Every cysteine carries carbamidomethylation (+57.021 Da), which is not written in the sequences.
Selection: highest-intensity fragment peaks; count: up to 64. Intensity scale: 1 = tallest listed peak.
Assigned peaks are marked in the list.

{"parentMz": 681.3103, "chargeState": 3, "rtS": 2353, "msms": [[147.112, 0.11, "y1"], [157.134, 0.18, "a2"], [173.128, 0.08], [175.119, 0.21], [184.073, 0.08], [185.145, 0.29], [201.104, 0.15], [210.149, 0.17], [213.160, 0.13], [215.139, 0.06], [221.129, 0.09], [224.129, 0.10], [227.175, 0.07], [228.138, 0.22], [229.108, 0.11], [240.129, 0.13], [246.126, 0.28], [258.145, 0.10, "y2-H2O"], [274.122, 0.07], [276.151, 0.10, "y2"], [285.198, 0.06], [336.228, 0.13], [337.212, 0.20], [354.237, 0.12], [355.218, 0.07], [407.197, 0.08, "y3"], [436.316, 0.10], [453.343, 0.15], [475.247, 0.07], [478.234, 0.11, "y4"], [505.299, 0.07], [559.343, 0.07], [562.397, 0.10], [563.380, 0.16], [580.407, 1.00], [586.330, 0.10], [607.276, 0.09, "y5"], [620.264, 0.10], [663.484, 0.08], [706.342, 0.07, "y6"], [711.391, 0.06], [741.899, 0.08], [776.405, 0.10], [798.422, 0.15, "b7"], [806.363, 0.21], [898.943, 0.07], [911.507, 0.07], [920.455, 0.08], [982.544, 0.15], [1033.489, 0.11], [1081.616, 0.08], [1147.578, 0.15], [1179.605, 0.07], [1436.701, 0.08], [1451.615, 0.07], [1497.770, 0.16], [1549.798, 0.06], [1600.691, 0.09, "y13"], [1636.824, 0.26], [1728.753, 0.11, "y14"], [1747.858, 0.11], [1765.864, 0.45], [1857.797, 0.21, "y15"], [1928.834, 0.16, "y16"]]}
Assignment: LAEQAERYDEMVEAMEK
Confidence: 0.99
Competing matches: nothing close
Modified residues: none; Molecular formula: C85H136N22O32S2; Calculated monoisotopic mass: 2040.9132 Da; Mass error: -2.0 ppm; Share of listed intensity explained: 18%; Cleavages seen: 11 of 16; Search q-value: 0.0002; Neutral mass: 2040.909 Da

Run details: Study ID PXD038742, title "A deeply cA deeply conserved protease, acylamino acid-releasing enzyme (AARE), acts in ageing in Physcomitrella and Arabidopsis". Conditions of this sample: organism: Physcomitrella patens. Digestion of the proteins employed trypsin. The mass spectrometer used for acquisition was Q Exactive.